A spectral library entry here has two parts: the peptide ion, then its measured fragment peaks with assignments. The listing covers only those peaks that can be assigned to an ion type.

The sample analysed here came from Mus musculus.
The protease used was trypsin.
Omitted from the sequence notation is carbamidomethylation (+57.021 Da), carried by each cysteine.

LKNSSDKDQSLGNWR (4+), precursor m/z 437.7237
1. [101.071, 6] = imm. Q
2. [112.087, 4] = imm. R-NH3
3. [158.092, 4] = y1-NH3
4. [159.092, 33] = imm. W
5. [175.119, 22] = y1
6. [240.134, 7] = internal-SLG-H2O
7. [242.186, 12] = b2
8. [258.145, 19] = internal-SLG
9. [344.171, 7] = y2-NH3
10. [356.226, 5] = b3
11. [361.199, 16] = y2
12. [387.213, 4] = b7^2
13. [433.220, 8] = parent-H2O^4
14. [458.218, 4] = y3-NH3
15. [475.242, 13] = y3
16. [479.717, 10] = y8-NH3^2
17. [515.235, 11] = y4-NH3
18. [532.262, 100] = y4
19. [543.281, 4] = y9-H2O^2
20. [552.262, 4] = b10^2
21. [645.339, 13] = y5
Assignment confidence: very high, 98%